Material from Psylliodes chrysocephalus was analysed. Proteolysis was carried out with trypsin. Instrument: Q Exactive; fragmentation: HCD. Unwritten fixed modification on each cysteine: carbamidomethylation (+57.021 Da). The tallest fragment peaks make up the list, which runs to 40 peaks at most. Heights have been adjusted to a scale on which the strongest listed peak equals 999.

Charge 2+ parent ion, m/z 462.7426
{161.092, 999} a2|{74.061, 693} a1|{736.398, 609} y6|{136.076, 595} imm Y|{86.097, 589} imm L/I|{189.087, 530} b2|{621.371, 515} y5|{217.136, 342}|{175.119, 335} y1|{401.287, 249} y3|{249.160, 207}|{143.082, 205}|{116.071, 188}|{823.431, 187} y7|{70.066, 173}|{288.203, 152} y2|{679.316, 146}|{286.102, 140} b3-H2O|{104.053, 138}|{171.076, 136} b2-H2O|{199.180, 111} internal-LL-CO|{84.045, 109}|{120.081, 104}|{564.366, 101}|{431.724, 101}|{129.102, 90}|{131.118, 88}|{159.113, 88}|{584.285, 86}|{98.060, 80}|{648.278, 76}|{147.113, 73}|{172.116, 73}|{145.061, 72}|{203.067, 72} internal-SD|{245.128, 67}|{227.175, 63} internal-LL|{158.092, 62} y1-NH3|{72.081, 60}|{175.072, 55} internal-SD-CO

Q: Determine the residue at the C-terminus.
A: Arginine, R.

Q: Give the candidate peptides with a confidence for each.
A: TSDGYLLR (very high, 99%)

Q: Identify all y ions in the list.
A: y1, y2, y3, y5, y6 and y7.

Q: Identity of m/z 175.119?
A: The signal at m/z 175.119 is annotated y1: the last residue (R), charge 1+.

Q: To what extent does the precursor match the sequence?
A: Against the calculated m/z of 462.7429, the error is -0.6 ppm.

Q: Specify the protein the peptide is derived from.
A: Small ribosomal subunit protein eS1 (PSYICH_LOCUS12057, A0A9P0D2A2), residues 132 to 139.